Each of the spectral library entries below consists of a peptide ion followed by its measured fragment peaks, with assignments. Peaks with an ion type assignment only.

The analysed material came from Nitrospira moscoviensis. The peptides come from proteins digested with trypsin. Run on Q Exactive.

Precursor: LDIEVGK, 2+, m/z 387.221
moz 72.079, int 4, id imm. V
moz 84.081, int 5, id imm. K-NH3
moz 86.096, int 100, id imm. L/I
moz 102.055, int 2, id imm. E
moz 129.101, int 7, id y1-H2O
moz 130.085, int 3, id y1-NH3
moz 147.112, int 5, id y1
moz 186.123, int 4, id y2-H2O
moz 201.122, int 17, id a2
moz 204.133, int 20, id y2
moz 215.138, int 2, id int IE-CO
moz 229.117, int 13, id b2
moz 243.132, int 7, id int IE
moz 303.201, int 18, id y3
moz 358.158, int 9, id int DIE
moz 414.231, int 4, id y4-H2O
moz 432.243, int 5, id y4
moz 545.326, int 7, id y5
moz 660.353, int 5, id y6
Match confidence: 0.99

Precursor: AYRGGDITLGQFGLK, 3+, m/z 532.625
moz 120.081, int 39, id imm. F
moz 129.103, int 46, id y1-H2O
moz 130.087, int 14, id y1-NH3
moz 136.076, int 37, id imm. Y
moz 147.113, int 22, id y1
moz 186.088, int 12, id int GQ
moz 187.144, int 29, id int IT-CO
moz 207.113, int 12, id a2
moz 215.140, int 6, id int IT
moz 260.197, int 7, id y2
moz 299.172, int 6, id int LGQ
moz 317.221, int 19, id y3
moz 390.179, int 6, id int GQFG
moz 464.288, int 23, id y4
moz 575.325, int 5, id y5-NH3
moz 620.280, int 100, id b6
moz 649.368, int 62, id y6
moz 733.364, int 22, id b7
moz 762.454, int 25, id y7
moz 806.413, int 9, id a8
moz 816.401, int 27, id b8-H2O
moz 834.411, int 14, id b8
moz 863.502, int 6, id y8
Match confidence: 0.99